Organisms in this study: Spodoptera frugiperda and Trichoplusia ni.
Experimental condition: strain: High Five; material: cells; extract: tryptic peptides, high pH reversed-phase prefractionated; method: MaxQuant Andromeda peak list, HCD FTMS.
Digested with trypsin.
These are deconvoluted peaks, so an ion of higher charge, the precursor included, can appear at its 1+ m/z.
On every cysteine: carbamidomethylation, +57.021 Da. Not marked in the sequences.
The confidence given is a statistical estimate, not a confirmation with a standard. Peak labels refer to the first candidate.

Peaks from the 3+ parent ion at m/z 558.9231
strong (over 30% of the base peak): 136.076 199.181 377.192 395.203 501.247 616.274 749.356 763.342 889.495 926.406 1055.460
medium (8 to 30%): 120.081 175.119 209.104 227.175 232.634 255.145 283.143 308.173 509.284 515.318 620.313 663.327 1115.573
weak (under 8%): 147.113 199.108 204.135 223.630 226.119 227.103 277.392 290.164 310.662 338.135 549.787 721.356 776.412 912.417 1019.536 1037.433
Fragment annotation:
| m/z | ion |
|---|---|
| 120.081 | immonium F |
| 136.076 | immonium Y |
| 175.119 | y1 |
| 209.104 | b2 |
| 226.119 | PQ internal |
| 290.164 | b3-H2O |
| 308.173 | b3 |
| 310.662 | b6^2+ |
| 377.192 | b4-H2O |
| 395.203 | b4 |
| 501.247 | y3 |
| 616.274 | y4 |
| 620.313 | b6 |
| 749.356 | b7 |
| 763.342 | y5 |
| 912.417 | b8 |
| 926.406 | y6 |
| 1037.433 | y7-H2O |
| 1055.460 | y7 |
Putative peptide: HAVSPQEYFDYYR 0.99
Chemical formula: C78H103N19O23
Monoisotopic mass: 1673.7474 Da
Precursor mass error: +0.0 ppm
Matched intensity: 74%
Backbone bonds with an ion: 9 of 12
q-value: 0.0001
Protein: Uncharacterized protein LOC113505714 (LOC113505714, A0A7E5WU07)
Protein positions: 157-169
Stretches of unproven order: H1-A2, P5-Q6